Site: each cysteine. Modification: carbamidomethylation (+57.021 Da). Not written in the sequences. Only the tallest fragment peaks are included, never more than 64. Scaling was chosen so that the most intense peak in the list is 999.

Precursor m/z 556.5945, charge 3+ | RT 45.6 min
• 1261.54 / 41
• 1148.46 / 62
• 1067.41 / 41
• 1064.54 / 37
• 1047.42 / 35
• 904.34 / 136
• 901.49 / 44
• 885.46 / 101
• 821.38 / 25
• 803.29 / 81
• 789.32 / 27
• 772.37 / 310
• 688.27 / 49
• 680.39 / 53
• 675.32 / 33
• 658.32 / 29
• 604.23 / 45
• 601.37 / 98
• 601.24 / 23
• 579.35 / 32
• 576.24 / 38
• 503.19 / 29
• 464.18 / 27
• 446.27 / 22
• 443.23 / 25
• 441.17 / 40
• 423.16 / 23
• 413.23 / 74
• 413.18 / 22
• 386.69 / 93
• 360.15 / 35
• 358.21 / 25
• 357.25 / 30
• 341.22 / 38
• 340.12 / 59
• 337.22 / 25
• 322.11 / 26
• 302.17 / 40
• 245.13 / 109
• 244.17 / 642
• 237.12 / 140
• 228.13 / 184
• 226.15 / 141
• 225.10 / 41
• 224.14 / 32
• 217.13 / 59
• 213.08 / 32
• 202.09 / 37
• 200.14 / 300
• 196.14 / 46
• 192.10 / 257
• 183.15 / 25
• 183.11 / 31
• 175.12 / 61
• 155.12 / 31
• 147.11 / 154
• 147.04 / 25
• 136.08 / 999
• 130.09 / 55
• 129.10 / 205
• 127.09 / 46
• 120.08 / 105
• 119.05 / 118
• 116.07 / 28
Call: YTDSHYGQDPFIPK (confidence 0.90)
Mods: none
Molecular formula: C77H106N18O24
Matched intensity: 54%
Protein match: Vitellogenin domain-containing protein (DPMN_192633, A0A9D4BFA6)
Measured neutral mass: 1666.762 Da
Residues the ladder does not order: Y1-H5, Y6-D9, P10-F11
Interpreted peaks:
| m/z | ion |
|---|---|
| 120.08 | immonium F |
| 129.10 | y1-H2O+ |
| 130.09 | y1-NH3+ |
| 136.08 | immonium Y |
| 147.11 | y1+ |
| 217.13 | int. PF-CO |
| 225.10 | int. SH |
| 226.15 | y2-H2O+ |
| 237.12 | a2+ |
| 244.17 | y2+ |
| 245.13 | int. PF |
| 322.11 | int. DSH-H2O |
| 340.12 | int. DSH |
| 357.25 | y3+ |
| 358.21 | int. PFI |
| 360.15 | int. DPF |
| 441.17 | int. TDSH |
| 464.18 | int. YGQD |
| 503.19 | int. DSHY |
| 576.24 | a5+ |
| 601.37 | y5+ |
| 604.23 | b5+ |
| 1064.54 | y9+ |
| 1067.41 | b9+ |

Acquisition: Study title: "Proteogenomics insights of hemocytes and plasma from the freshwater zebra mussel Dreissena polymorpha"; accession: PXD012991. Sample species: Dreissena polymorpha. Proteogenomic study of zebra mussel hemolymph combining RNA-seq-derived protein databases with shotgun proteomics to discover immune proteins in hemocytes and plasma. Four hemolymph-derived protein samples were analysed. Digestion protease: trypsin. Instrument = Q Exactive.